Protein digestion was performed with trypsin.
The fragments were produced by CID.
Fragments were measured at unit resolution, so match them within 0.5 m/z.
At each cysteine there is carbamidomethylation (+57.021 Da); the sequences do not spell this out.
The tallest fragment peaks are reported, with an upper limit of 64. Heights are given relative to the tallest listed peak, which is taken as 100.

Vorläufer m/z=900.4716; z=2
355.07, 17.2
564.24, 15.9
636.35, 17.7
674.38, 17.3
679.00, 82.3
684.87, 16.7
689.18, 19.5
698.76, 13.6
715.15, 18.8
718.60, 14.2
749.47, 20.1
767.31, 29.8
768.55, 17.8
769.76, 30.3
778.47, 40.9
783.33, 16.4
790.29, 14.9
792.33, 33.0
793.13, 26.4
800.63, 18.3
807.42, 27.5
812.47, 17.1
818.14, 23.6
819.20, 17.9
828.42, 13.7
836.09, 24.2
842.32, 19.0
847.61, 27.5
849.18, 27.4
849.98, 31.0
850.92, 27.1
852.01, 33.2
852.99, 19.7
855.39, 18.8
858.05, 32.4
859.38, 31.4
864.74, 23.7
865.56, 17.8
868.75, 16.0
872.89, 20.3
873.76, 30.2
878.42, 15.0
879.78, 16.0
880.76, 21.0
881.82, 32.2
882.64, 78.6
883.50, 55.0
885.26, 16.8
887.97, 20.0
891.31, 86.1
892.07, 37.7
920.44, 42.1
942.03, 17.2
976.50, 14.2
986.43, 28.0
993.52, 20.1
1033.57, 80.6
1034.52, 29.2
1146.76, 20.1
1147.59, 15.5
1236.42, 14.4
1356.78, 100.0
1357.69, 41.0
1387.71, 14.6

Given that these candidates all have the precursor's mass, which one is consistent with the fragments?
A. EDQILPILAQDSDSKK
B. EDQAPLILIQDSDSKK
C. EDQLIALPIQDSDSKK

Answer: B
The number of matched b and y ions is 8 for A, 13 for B and 10 for C.

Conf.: 0.99
Annotation:
* 564.24 = y5
* 807.42 = y7
* 920.44 = y8
* 1033.57 = y9
* 1146.76 = y10
* 1356.78 = y12
* 679.00 = y12 2+
* 778.47 = y14 2+
* 836.09 = y15 2+
* 767.31 = b7
* 993.52 = b9
* 355.07 = b3-H2O
* 636.35 = b6-H2O
* 749.47 = b7-H2O
* 976.50 = b9-NH3
* 891.31 = p-H2O 2+
* 1034.52 = y9 M+1
* 1147.59 = y10 M+1
* 1357.69 = y12 M+1